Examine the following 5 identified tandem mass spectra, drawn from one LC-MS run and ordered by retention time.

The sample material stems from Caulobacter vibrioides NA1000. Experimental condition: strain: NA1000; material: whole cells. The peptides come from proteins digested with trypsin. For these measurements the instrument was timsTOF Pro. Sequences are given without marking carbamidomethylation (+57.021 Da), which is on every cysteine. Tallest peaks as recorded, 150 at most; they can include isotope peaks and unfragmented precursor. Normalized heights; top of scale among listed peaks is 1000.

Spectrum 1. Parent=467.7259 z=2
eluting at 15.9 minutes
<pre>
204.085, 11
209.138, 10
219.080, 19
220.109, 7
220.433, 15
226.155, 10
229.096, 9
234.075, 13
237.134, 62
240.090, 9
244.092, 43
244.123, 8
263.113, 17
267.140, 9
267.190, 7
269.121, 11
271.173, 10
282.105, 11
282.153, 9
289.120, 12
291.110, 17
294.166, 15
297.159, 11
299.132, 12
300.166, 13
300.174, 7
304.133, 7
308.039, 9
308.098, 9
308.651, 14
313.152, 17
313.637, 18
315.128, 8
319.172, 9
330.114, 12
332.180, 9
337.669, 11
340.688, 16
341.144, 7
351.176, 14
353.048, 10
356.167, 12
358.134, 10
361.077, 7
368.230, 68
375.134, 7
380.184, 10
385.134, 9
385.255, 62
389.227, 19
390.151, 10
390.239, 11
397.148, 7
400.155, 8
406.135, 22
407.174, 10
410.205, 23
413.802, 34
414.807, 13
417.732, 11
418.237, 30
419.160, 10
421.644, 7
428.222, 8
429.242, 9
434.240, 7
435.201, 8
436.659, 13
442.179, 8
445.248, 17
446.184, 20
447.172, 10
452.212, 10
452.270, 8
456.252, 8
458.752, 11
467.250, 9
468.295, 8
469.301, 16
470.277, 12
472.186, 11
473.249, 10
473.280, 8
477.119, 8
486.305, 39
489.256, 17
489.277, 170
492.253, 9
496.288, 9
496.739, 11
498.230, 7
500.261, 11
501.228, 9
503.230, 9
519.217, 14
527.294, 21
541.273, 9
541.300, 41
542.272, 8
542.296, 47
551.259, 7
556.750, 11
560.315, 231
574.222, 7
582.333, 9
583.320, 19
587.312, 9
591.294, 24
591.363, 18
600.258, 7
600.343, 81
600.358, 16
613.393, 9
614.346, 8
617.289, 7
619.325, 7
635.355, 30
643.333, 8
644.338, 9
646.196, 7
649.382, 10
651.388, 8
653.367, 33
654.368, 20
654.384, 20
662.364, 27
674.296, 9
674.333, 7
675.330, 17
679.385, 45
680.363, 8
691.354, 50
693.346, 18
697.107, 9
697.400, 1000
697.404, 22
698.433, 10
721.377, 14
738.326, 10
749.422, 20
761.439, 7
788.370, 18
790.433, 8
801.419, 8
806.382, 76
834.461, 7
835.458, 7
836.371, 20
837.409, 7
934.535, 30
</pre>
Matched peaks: y_5+ 489.277 | y_6+ +A 560.315 | y_7+ +M 691.354 | y_8+ +D 806.382 | b_3+ +GAD 244.092 | b_4+ +M 375.134 | y_3-NH3+ 300.166 | y_7-NH3+ 674.333 | y_7-NH3++ 337.669 | y_8-H2O+ 788.370 | int. MAT 304.133 | int. DMAT 419.160
Match: GADMATAAAR
Posterior probability: 0.90
Matched intensity: 18% | Organism: Caulobacter vibrioides | Observed mass: 933.437 Da

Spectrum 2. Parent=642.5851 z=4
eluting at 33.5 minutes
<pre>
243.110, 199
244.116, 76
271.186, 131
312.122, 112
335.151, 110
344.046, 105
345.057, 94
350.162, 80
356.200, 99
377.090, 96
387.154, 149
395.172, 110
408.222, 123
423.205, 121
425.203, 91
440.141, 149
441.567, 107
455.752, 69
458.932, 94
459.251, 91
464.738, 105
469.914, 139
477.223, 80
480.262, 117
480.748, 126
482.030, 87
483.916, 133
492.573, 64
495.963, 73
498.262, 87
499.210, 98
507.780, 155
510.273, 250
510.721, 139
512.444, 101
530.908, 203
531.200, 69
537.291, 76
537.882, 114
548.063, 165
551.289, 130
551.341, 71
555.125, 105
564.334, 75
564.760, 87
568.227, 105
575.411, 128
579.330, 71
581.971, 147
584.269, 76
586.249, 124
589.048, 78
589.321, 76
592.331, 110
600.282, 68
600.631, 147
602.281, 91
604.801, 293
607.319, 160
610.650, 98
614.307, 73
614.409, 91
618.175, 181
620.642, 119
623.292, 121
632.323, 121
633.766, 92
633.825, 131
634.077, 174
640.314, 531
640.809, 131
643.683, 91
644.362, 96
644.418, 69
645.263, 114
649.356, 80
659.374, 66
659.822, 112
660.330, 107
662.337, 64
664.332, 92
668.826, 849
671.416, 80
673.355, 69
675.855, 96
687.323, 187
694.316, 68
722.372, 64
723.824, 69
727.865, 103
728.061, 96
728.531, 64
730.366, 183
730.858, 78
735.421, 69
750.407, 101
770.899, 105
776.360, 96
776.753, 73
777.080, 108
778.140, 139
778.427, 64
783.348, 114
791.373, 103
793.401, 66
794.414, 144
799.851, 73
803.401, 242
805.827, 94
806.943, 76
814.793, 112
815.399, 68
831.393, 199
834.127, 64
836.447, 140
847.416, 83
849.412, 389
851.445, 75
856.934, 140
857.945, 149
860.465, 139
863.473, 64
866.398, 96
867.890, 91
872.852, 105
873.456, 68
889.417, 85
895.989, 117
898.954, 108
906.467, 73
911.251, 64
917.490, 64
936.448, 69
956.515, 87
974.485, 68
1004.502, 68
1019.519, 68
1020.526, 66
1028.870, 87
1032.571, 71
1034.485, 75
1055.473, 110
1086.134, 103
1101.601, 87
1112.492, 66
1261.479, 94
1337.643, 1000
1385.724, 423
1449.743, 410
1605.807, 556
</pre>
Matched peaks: y_5+ 607.319 | y_6+ +K 735.421 | y_7+ +Q 863.473 | y_10++ +TDE 604.801 | y_11++ +A 640.314 | y_12++ +G 668.826 | y_13+ +L 1449.743 | y_13+++ 483.916 | y_15+ +GV 1605.807 | y_15++ 803.401 | b_2+ +NQ 243.110 | b_3+ +I 356.200 | b_5+ +VH 592.331 | b_8+ +EGA 849.412 | b_10+ +IG 1019.519 | b_10++ 510.273 | y_6-CH4SO+ 671.416 | y_8-H2O+ 974.485 | y_12-H2O++ 659.822 | y_15-H2O++ 794.414 | y_16-NH3++ 851.445 | b_11-NH3++ 551.289 | int. HEGA 395.172 | b_2+ M+1 244.116 | b_10+ M+1 1020.526
Match: NQIVHEGAIGVLGATDEQKLEM(ox)AK
Posterior probability: 0.90
Matched intensity: 28% | Organism: Caulobacter vibrioides | Observed mass: 2566.311 Da

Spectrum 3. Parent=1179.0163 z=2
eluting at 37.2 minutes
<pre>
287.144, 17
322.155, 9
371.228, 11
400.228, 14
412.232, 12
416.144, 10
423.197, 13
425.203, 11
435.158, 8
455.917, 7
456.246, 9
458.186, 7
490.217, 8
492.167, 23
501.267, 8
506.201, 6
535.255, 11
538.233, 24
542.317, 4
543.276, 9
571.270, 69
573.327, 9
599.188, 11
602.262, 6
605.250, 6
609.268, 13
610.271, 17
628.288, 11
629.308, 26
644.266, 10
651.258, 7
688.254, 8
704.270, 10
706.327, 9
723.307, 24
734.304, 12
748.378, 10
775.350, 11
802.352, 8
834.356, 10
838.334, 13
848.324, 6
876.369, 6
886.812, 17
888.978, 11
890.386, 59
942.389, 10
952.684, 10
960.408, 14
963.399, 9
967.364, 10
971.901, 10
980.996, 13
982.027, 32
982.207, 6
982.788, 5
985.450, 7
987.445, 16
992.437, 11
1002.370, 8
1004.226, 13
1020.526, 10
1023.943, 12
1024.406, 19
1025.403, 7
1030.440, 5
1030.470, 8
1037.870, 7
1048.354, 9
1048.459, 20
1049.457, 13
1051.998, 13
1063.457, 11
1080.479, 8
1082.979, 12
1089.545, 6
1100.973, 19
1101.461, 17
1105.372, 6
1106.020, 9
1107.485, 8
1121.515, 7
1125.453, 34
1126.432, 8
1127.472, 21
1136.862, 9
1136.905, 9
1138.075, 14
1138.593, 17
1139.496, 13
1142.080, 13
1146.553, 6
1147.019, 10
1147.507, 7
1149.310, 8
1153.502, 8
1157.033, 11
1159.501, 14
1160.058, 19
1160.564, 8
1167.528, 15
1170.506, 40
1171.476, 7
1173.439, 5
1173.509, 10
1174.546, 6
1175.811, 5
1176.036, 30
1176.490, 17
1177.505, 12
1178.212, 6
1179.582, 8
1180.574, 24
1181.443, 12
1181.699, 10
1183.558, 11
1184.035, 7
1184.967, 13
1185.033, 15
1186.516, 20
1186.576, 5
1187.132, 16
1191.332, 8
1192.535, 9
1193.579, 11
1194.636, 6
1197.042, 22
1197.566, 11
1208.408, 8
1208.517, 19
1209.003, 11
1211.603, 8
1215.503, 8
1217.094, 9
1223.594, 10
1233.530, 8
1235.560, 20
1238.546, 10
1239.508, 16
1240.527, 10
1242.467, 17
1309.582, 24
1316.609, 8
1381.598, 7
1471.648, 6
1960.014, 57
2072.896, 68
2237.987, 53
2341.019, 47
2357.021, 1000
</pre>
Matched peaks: y_2+ +M(ox)R 322.155 | y_3+ +T 423.197 | y_4+ +D 538.233 | y_5+ +A 609.268 | y_6+ +N 723.307 | y_7+ +D 838.334 | y_8+ +E 967.364 | y_9+ +G 1024.406 | y_10+ +T 1125.453 | y_11+ +L 1238.546 | y_12+ +A 1309.582 | y_21++ 1100.973 | b_5+ 456.246 | b_6+ +D 571.270 | b_7+ +G 628.288 | b_8+ +F 775.350 | b_9+ +D 890.386 | b_11+ +SA 1048.459 | y_9-CH4SO+ 960.408 | y_13-CH4SO+ 1316.609 | y_18-H2O++ 942.389 | b_7-H2O+ 610.271 | b_11-H2O+ 1030.440 | a_6+ 543.276 | precursor-CH4SO++ 1147.019 | precursor-NH3++ 1170.506 | precursor+ 2357.021 | y_9+ M+1 1025.403 | b_11+ M+1 1049.457
Match: GVEIGDGFDSAALTGEDNADTM(ox)R
Posterior probability: 0.99
Matched intensity: 50% | Organism: Caulobacter vibrioides | Observed mass: 2356.018 Da

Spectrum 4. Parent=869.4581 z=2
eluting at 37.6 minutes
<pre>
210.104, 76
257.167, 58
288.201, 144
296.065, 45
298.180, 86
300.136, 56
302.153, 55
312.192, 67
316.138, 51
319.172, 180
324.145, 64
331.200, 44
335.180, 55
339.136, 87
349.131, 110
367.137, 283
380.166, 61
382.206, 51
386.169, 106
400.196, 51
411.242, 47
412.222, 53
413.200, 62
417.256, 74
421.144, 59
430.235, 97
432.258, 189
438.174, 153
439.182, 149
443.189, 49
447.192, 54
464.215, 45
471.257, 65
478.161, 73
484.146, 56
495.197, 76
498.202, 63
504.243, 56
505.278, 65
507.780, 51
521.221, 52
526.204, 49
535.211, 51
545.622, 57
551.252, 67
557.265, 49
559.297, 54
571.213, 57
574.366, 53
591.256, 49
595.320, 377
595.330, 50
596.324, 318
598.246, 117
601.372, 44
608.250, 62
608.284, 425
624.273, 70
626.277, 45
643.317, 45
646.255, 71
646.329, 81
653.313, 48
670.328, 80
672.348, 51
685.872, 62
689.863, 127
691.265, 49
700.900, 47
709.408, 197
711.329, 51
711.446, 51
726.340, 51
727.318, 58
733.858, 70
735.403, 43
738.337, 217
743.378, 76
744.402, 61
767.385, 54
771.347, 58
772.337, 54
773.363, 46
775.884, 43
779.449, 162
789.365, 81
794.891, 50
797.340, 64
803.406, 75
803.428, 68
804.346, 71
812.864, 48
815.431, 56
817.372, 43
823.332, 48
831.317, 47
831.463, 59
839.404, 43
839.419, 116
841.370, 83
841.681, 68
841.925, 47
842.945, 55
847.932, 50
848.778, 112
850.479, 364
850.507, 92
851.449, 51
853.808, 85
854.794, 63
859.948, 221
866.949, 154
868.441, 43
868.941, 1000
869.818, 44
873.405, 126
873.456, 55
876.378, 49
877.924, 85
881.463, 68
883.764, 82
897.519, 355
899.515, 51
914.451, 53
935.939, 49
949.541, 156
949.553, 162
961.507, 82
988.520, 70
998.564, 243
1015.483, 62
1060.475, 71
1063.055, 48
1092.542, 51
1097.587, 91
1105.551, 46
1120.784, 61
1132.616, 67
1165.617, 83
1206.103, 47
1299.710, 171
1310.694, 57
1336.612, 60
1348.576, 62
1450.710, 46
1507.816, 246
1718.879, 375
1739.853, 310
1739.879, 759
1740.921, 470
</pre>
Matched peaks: y_3+ +SGR 319.172 | y_4+ +L 432.258 | y_5+ +Y 595.320 | y_7+ +AL 779.449 | y_8+ +A 850.479 | y_9+ +V 949.541 | b_5+ 430.235 | b_9+ 789.365 | y_13-NH3++ 646.329 | y_14-NH3++ 689.863 | b_5-H2O+ 412.222 | b_8-H2O+ 670.328 | b_9-NH3+ 772.337
Match: AALSSSGNTVAALYLSGR
Posterior probability: 0.90
Matched intensity: 13% | Organism: Caulobacter vibrioides | Observed mass: 1736.902 Da
Probably mixed in: DNHAGLMTPAQIAELR (2+, m/z 868.94): y_2+ 288.201 | b_3+ 367.137 | b_4+ 438.174 | b_5+ 495.197 | y_8+ 897.519 | y_9+ 998.564 | y_12+ 1299.710

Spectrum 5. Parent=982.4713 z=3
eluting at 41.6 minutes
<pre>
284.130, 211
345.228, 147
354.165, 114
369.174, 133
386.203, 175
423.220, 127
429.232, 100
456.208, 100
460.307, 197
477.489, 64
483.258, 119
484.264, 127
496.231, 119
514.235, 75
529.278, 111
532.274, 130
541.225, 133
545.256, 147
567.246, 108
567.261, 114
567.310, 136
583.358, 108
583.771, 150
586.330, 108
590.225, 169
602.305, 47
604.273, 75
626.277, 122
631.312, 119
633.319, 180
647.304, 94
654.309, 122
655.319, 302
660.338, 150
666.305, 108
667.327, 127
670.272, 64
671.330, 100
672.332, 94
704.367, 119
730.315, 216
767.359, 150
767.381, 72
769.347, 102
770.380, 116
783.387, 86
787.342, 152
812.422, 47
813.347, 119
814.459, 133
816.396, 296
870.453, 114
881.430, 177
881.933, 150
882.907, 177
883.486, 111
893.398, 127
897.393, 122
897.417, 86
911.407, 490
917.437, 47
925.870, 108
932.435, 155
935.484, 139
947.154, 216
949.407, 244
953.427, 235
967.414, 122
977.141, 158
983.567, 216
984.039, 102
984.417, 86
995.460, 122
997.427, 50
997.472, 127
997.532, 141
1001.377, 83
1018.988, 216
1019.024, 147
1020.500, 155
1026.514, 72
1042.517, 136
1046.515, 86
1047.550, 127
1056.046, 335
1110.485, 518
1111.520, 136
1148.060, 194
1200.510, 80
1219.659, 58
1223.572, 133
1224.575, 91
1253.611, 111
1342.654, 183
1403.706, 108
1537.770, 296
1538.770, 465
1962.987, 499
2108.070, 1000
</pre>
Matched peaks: y_5+ 567.246 | y_5++ 284.130 | y_6+ +V 666.305 | y_7+ +T 767.359 | y_9+ +VE 995.460 | y_10+ +D 1110.485 | y_11+ +L 1223.572 | b_7+ 654.309 | b_10+ +EGA 911.407 | y_17-H2O++ 881.430 | y_18-NH3++ 932.435 | b_10-H2O+ 893.398 | y_17-H2O++ M+1 881.933 | y_11+ M+1 1224.575
Match: VADPDGVEGAPGTSEGLGLLDVETVM(ox)TGDK
Posterior probability: 0.90
Matched intensity: 17% | Organism: Caulobacter vibrioides | Observed mass: 2944.392 Da
Probably mixed in: ALGLETCATLGMLTADQAK (2+, m/z 982.50): y_5+ 532.274 | y_6+ 633.319 | b_9+ 917.437 | y_10+ 1047.550